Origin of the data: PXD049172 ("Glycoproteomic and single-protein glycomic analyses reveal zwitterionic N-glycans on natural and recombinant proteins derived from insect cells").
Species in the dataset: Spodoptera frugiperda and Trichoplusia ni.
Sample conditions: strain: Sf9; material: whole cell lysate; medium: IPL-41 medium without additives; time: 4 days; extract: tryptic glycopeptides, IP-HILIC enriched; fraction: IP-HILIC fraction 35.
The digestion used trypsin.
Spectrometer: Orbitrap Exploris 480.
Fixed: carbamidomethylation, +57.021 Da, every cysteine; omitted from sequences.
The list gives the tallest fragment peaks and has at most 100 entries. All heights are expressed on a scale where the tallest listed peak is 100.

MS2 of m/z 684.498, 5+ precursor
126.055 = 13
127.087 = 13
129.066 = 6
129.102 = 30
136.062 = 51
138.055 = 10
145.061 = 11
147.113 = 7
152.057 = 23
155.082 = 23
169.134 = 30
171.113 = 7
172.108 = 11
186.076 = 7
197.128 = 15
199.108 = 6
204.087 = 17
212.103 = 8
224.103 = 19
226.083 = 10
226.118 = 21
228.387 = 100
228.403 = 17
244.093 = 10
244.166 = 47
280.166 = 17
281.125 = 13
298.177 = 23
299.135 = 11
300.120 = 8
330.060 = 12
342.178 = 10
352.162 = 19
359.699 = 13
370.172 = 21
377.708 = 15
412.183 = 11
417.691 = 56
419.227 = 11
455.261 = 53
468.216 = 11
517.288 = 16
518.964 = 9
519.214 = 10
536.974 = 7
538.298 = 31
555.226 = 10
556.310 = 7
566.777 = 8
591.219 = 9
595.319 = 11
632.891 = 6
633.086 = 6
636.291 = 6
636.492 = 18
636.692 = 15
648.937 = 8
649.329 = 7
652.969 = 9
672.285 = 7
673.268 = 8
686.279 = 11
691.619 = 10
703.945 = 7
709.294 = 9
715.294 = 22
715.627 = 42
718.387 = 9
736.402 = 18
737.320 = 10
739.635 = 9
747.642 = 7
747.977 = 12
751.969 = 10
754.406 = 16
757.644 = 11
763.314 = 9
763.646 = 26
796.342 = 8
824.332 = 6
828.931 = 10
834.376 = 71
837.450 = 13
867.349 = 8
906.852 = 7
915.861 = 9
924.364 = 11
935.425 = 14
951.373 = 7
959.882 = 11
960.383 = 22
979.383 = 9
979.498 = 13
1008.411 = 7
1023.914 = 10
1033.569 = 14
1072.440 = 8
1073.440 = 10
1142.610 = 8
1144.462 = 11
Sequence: SGPGAAN[Deamidated]GNHDGHDDAKNQENEAPVTPT[Phospho]TPNPK
Conf.: 60%
Alternatives: SGPGAANGN[Deamidated]HDGHDDAKNQENEAPVTPT[Phospho]TPNPK (15%); SGPGAANGNHDGHDDAKN[Deamidated]QENEAPVTPT[Phospho]TPNPK (5%); SGPGAANGNHDGHDDAKNQEN[Deamidated]EAPVTPT[Phospho]TPNPK (5%)
Fragment annotation for the leading candidate: 147.113 is y1, 244.166 is y2, 455.261 is y4, 556.310 is y5, 737.320 is y6, 834.376 is y7, 417.691 is y7^2+, 935.425 is y8, 468.216 is y8^2+, 145.061 is b2, 299.135 is b4, 370.172 is b5, 979.383 is b11, 739.635 is b22^3+, 1144.462 is b23^2+, 763.314 is b23^3+, 129.102 is y1-H2O, 538.298 is y5-H2O, 736.402 is y7-H3PO4, 837.450 is y8-H3PO4, 419.227 is y8-H3PO4^2+, 1033.569 is y10-H3PO4, 517.288 is y10-H3PO4^2+, 224.103 is b3-H2O, 281.125 is b4-H2O, 352.162 is b5-H2O, 709.294 is b9-H2O, 342.178 is a5, 212.103 is internal-GPG, 226.118 is internal-PGA, 244.093 is internal-AN[Deamidated]G, 280.166 is internal-PVT-H2O, 298.177 is internal-PVT, 412.183 is internal-NEAP, 591.219 is internal-PT[Phospho]TPN